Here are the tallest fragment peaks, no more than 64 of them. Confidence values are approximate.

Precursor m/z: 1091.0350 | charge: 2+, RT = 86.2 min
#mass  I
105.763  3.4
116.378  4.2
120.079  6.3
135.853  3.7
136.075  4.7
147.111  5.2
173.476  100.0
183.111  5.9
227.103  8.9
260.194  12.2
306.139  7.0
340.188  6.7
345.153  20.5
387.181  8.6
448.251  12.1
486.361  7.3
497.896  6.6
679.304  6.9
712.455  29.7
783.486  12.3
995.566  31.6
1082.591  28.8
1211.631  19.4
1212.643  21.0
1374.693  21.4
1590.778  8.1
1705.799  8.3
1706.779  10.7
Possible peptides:
1) GFTGIDSEYESPDAPELILK (very high, 99%)
Modifications: none | Elemental formula: C98H149N21O35 | Theoretical neutral mass: 2180.0525 Da | Precursor error: +1.4 ppm | Precursor neutral mass: 2180.055 Da
Fragment assignments:
995.566: y9
712.455: y6
1082.591: y10
1374.693: y12
1212.643: y11 13C
345.153: b4-H2O
1211.631: y11
783.486: y7
260.194: y2
387.181: int(TGID)
1705.799: y15
1590.778: y14
486.361: y4
306.139: b3
120.079: immonium F
147.111: y1
136.075: immonium Y

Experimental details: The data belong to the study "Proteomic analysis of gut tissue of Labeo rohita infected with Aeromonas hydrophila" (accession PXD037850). The sample originates from Labeo rohita. Proteomic comparison of intestine tissue of Labeo rohita (rohu) infected with Aeromonas hydrophila versus PBS-injected controls, sampled 48 hours after challenge. Label-free discovery proteomics on four pooled samples per group, with targeted SRM validation. Conditions of this sample: material: intestine tissue; treatment: vehicle (PBS injection); time: 48 hours post infection. Enzymatic digestion was performed using trypsin. Note that the data were acquired on Orbitrap Fusion with HCD fragmentation.